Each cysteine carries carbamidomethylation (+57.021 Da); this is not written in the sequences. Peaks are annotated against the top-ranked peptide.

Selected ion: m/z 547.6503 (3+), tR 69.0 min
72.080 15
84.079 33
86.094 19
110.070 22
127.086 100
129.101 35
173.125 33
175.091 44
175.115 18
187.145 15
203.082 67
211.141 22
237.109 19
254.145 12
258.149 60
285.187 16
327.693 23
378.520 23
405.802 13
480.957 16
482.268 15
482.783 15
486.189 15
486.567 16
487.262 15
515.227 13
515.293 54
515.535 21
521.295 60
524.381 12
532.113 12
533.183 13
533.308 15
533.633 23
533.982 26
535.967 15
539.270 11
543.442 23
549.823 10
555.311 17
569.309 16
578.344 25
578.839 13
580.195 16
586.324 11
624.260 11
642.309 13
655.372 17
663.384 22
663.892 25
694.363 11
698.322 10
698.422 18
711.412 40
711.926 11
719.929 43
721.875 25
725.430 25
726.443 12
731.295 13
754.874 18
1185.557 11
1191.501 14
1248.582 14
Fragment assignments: 175.115 y1 +R, 515.293 y5, 258.149 y5++, 725.430 y7 +PI, 521.295 y10++ +GMK, 663.384 y12++ +K[Carbamyl]L, 719.929 y13++ +L, 203.082 b2 +AM, 487.262 b4 +LK[Carbamyl], 711.412 y13-NH3++, 555.311 b10-NH3++, 175.091 a2, 72.080 imm(V), 84.079 imm(K-NH3), 86.094 imm(L/I)
Peptide call: AMLK[Carbamyl]LGMKPIPGVSR
Confidence: 40%
Lower-ranked matches: something else 60%

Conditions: Taxonomy: Morus alba. Morus alba cell suspension cultures were elicited with methyl-beta-cyclodextrin plus methyl jasmonate to study stilbene biosynthesis. Elicited and control cultures were sampled over a time course, and label-free proteomics was run at 24, 48 and 72 hours alongside RNA-seq used to reannotate the genome. The sample: material: suspension culture cells; extract: total protein, phenol extraction, tryptic digest. Digestion: trypsin. Acquired on 6550 iFunnel Q-TOF LC/MS with CID.